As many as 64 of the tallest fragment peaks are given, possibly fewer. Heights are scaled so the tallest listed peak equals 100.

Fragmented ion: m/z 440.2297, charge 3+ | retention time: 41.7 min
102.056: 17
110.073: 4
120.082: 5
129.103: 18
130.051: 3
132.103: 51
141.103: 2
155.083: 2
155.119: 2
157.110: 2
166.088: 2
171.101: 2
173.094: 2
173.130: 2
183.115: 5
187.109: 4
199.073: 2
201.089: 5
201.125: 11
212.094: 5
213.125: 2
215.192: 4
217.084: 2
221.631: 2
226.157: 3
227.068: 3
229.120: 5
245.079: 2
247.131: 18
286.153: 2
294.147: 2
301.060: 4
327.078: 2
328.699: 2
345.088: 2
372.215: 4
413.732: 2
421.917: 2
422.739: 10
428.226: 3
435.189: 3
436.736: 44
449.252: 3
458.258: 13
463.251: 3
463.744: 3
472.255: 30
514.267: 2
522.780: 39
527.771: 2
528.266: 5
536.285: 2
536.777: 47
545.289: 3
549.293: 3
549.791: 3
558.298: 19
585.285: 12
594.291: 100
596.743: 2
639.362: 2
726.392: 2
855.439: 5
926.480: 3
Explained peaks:
y1	132.103
y2	247.131
b2	286.153
b3^2	221.631
b5^2	328.699
b6^2	372.215
b7^2	436.736
b8^2	472.255
b9^2	536.777
b10^2	594.291
y2-H2O	229.120
b5-NH3	639.362
b6-NH3	726.392
b7-NH3	855.439
b7-NH3^2	428.226
b8-NH3	926.480
b8-H2O^2	463.251
b8-NH3^2	463.744
b9-H2O^2	527.771
b9-NH3^2	528.266
b10-H2O^2	585.285
int. EA-CO	173.094
int. SE-H2O	199.073
int. EA	201.089
int. SE	217.084
int. ED-H2O	227.068
int. ED	245.079
imm(E)	102.056
Peptide: RERITSEAEDL (confidence 99%)
Calculated monoisotopic mass: 1317.6525 Da
Error: +11.2 ppm
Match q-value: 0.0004
Organism: Homo sapiens
Observed mass: 1317.667 Da
Order not fixed by the main ion series: R1-E2, I4-T5

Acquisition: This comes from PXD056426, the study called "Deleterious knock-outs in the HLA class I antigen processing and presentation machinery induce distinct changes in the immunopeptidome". Sampled organism(s): Homo sapiens. Conditions of this sample: strain: HAP1; material: cultured cells; extract: HLA class I immunopeptides (W6/32 immunoprecipitation). Digestion: none; peptides measured without protease treatment. For these measurements the instrument was Q Exactive HF and fragmentation was done by HCD.